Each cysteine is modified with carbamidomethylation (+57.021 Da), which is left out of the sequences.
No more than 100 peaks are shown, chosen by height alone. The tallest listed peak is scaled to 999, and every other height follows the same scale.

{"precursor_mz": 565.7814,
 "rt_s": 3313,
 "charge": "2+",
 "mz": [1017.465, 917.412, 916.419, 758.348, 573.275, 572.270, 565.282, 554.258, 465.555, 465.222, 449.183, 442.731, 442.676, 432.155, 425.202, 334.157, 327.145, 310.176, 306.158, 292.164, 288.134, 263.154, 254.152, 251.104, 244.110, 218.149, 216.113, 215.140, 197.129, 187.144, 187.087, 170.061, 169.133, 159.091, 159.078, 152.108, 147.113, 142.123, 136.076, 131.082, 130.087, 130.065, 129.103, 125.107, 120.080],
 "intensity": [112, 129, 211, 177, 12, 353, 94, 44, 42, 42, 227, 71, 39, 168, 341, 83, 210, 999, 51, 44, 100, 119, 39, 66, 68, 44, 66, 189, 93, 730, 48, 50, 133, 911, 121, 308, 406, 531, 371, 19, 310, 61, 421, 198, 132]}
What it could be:
1. LTGTWFDYK, confident, 99%
PTMs: none; Formula: C55H75N11O15; Calculated mass: 1129.5444 Da; Intensity explained: 72%; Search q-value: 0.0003; Protein match: ABC3 transporter permease protein domain-containing protein (HMPREF9195_02238, A0AA87NK90); Position in protein: 120-128; Precursor neutral mass: 1129.548 Da
Explained peaks: 120.080 = immonium F | 129.103 = y1-H2O | 130.087 = y1-NH3 | 131.082 = TG-CO internal | 136.076 = immonium Y | 147.113 = y1 | 159.078 = TG internal | 159.091 = immonium W | 187.144 = a2 | 197.129 = b2-H2O | 215.140 = b2 | 254.152 = b3-H2O | 288.134 = TW internal | 292.164 = y2-H2O | 306.158 = WF-CO internal | 310.176 = y2 | 334.157 = WF internal | 425.202 = y3 | 449.183 = WFD internal | 554.258 = y4-H2O | 572.270 = y4 | 573.275 = y4 M+1 | 758.348 = y5 | 916.419 = y7 | 1017.465 = y8

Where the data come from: Sample details: material: cell pellet. enzyme=trypsin. The instrument was Q Exactive.